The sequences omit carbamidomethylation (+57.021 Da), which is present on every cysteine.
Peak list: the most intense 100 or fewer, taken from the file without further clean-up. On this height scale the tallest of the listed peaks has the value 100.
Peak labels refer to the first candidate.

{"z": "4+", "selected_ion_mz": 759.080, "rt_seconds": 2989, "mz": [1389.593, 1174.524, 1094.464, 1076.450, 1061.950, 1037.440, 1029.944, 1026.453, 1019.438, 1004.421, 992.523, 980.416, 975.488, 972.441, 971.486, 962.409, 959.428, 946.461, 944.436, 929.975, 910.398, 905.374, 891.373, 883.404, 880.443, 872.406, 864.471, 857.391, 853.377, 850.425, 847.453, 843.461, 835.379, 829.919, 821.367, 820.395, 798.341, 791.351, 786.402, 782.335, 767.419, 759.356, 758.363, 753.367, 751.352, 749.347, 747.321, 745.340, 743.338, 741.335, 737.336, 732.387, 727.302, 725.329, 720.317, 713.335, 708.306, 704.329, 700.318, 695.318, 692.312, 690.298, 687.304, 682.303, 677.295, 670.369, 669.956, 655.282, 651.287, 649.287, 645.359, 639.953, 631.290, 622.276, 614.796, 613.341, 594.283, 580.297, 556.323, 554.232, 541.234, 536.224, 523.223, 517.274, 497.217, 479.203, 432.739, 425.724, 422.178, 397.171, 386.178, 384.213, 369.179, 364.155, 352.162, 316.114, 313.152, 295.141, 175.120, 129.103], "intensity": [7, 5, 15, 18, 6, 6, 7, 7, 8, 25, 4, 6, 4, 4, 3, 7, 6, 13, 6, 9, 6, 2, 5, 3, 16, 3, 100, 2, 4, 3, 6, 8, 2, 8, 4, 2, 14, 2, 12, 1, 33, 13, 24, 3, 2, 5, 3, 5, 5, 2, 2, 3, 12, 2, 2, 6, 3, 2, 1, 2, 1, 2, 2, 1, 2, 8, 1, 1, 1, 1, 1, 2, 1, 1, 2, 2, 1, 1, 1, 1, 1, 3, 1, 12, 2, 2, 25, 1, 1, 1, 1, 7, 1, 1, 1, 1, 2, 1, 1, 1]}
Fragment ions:
175.120 → y1
517.274 → y5
645.359 → y6
745.340 → y14^2
1004.421 → y19^2
669.956 → y19^3
1061.950 → y20^2
708.306 → y20^3
386.178 → b3
727.302 → b6
364.155 → b6^2
798.341 → b7
1026.453 → b9
786.402 → y8-NH3
594.283 → y12-H2O^2
1029.944 → y20-CH4SO^2
Match: NRDPEDALDGSCDVHM[Oxidation]EEGSASKPTGSR, 90%
PTMs: oxidation on M16; Chemical formula: C118H189N39O51S2; Cleavages seen: 9 of 27; Protein: Ubiquitin carboxyl-terminal hydrolase family 2 protein (TGRH88_014170, A0A7J6KAF6)

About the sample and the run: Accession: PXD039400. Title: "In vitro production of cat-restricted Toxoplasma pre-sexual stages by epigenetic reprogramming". The study covers Homo sapiens and Toxoplasma gondii RH. The sample: strain: RH AP2XII-1 mAID / AP2XI-2 mAID; material: infected human foreskin fibroblast cells; genotype: AP2XII-1 and AP2XI-2 conditional double knockdown (auxin-inducible degron); treatment: indole-3-acetic acid (AP2 depletion); time: 48 h; medium: DMEM with 10% fetal bovine serum. The protein sample was treated with trypsin for digestion. What were the spectra measured on? Q Exactive HF.